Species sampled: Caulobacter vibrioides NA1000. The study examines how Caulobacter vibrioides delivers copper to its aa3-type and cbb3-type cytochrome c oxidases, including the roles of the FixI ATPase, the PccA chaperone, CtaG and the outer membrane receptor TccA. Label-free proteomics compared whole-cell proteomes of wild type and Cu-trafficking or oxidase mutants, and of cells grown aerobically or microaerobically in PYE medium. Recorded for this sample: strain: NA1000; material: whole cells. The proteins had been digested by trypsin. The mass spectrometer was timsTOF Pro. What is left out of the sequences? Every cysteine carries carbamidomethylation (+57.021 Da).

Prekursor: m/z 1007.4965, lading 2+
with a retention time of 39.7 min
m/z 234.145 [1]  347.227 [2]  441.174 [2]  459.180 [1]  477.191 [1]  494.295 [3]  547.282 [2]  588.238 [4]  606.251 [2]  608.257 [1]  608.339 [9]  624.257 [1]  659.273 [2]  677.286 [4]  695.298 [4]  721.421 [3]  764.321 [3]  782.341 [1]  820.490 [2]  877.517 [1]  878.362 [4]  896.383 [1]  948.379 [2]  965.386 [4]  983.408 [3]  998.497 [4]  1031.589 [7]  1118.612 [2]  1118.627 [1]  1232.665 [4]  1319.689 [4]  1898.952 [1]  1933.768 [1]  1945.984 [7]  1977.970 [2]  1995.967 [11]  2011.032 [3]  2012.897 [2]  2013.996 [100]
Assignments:
y2: 234.145
y3: 347.227
b6-H2O: 459.180
b6: 477.191
y4: 494.295
b7-H2O: 606.251
y5: 608.339
b7: 624.257
b8-H2O: 677.286
b8: 695.298
y6: 721.421
b9-H2O: 764.321
b9: 782.341
y7: 820.490
y8: 877.517
b10-H2O: 878.362
b10: 896.383
b11-H2O: 965.386
b11: 983.408
precursor-H2O 2+: 998.497
y10: 1031.589
y11: 1118.627
y12: 1232.665
y13: 1319.689
Match: GGSSSTFASNSPGGVINFISK
Probability: 99%
Close rivals: -
Elemental formula: C87H136N24O31; Monoisotopic mass: 2012.9803 Da; Precursor mass error: -0.9 ppm; Intensity explained: 33%; Bond coverage: 13 of 20; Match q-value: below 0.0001; Protein: TonB-dependent receptor SucA (CCNA_01194, A0A0H3C7C3); Taxon: Caulobacter vibrioides; Neutral mass: 2012.978 Da